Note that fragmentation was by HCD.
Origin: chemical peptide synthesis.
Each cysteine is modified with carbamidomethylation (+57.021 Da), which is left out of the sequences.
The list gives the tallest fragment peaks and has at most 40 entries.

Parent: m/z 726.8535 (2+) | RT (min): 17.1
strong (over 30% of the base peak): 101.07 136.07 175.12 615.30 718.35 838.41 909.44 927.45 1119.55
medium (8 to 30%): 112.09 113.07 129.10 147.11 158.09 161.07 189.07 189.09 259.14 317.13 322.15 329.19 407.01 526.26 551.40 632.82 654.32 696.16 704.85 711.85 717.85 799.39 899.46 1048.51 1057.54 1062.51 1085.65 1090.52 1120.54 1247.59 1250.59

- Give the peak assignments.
  175.12 = y1, 526.26 = y4, 654.32 = y5, 838.41 = y7, 909.44 = y8, 632.82 = y11^2, 189.07 = b2, 317.13 = b3, 615.30 = b6, 799.39 = b8, 927.45 = b9, 1090.52 = b10, 158.09 = y1-NH3, 259.14 = y2-NH3, 1048.51 = y9-NH3, 1119.55 = y10-NH3, 1247.59 = y11-NH3, 161.07 = a2, 899.46 = a9, 1062.51 = a10, 717.85 = precursor-H2O^2, 718.35 = precursor-NH3^2, 189.09 = internal ST, 101.07 = imm(Q), 112.09 = imm(R-NH3), 136.07 = imm(Y)

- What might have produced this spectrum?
  - GMQARAPSQYSTR (0.99)